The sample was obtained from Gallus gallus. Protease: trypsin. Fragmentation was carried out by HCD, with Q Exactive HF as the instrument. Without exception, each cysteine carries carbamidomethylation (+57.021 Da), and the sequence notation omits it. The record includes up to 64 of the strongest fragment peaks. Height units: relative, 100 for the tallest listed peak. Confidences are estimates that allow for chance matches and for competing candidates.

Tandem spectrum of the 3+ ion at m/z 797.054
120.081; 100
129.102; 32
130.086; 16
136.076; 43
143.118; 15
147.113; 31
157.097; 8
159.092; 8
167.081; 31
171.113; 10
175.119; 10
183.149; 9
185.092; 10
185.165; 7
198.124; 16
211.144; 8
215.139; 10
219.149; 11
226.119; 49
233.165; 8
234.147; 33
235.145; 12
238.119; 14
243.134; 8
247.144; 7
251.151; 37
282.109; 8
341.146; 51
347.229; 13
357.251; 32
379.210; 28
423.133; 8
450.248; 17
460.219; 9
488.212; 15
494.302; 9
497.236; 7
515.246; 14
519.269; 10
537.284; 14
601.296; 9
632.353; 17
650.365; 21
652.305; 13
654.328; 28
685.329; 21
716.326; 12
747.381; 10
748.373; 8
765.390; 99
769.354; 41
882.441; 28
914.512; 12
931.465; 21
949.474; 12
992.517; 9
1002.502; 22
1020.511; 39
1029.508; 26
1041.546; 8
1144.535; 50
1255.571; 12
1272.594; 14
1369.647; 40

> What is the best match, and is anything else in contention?
LHQASLDPSAPQDFIDCFLSK (near certain)

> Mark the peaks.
{"120.081": "Imm-F", "129.102": "y1-H2O", "130.086": "y1-NH3", "147.113": "y1", "157.097": "internal-PS-CO", "167.081": "internal-PS-H2O", "185.092": "internal-PS", "198.124": "internal-PQ-CO", "226.119": "internal-PQ", "234.147": "y2", "251.151": "b2", "341.146": "internal-PQD", "347.229": "y3", "379.210": "b3", "423.133": "internal-DCF", "450.248": "b4", "488.212": "internal-PQDF", "494.302": "y4", "519.269": "b5-H2O", "537.284": "b5", "601.296": "internal-PQDFI", "632.353": "b6-H2O", "650.365": "b6", "654.328": "y5", "685.329": "y11++", "716.326": "internal-PQDFID", "747.381": "b7-H2O", "765.390": "b7", "769.354": "y6", "882.441": "y7", "931.465": "b9-H2O", "949.474": "b9", "992.517": "a10", "1002.502": "b10-H2O", "1020.511": "b10", "1029.508": "y8", "1144.535": "y9", "1255.571": "y10-NH3", "1272.594": "y10", "1369.647": "y11"}